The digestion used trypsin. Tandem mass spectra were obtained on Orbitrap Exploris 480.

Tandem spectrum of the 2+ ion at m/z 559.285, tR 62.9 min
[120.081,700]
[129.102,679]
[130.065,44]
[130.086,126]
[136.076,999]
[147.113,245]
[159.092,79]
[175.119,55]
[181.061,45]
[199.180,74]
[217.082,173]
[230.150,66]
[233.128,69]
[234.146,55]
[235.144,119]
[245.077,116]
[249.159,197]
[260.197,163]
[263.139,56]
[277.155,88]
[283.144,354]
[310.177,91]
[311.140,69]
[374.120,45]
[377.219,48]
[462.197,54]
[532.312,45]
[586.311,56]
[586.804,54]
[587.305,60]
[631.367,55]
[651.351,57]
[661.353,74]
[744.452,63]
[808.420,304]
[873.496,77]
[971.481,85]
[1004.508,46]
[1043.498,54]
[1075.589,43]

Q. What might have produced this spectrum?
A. DEELELELK (0.99)

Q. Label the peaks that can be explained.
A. 129.102 -> y1-H2O, 147.113 -> y1, 217.082 -> a2, 260.197 -> y2, 130.086 -> y1-NH3, 245.077 -> b2, 873.496 -> y7, 744.452 -> y6, 631.367 -> y5, 374.120 -> b3
Looks chimeric with: FYFENALSK/2 at m/z 559.78, with 234.146 -> y2, 311.140 -> b2, 532.312 -> y5, 661.353 -> y6, 808.420 -> y7, 971.481 -> y8